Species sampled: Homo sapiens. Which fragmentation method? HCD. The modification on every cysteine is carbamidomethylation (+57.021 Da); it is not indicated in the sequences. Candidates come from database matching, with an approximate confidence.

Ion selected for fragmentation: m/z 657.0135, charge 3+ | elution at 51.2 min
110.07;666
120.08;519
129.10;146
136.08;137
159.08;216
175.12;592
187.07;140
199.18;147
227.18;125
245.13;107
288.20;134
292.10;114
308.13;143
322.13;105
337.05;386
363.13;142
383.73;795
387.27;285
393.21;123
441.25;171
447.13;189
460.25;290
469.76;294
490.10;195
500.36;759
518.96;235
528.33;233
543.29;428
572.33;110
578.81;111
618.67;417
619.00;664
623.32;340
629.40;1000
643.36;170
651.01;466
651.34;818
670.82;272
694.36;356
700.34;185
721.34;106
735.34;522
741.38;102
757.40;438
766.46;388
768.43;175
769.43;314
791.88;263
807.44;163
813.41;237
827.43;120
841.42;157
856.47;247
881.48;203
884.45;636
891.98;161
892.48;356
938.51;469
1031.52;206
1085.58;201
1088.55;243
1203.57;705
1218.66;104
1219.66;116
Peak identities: 175.12 y1, 288.20 y2, 387.27 y3, 500.36 y4, 629.40 y5, 766.46 y6, 383.73 y6^2, 881.48 y7, 441.25 y7^2, 938.51 y8, 469.76 y8^2, 1085.58 y9, 543.29 y9^2, 578.81 y10^2, 891.98 y15^2, 618.67 y16^3, 187.07 b2, 700.34 b6, 813.41 b7, 884.45 b8, 1031.52 b9, 1088.55 b10, 1203.57 b11, 670.82 b12^2, 735.34 b13^2, 791.88 b14^2, 841.42 b15^2, 159.08 a2, 651.01 prec-18^3, 651.34 prec-17^3, 110.07 H immonium, 120.08 F immonium, 619.00 y16^3+i
First choice: DALDRELAFGDHELVIR [99%]
Calculated mass: 1968.0065 Da; Intensity explained: 69%; Bond coverage: 13 of 16; Protein match: Sodium/hydrogen exchanger 6 (SLC9A6, Q92581); Species: Homo sapiens; Order taken from the database: L3-E6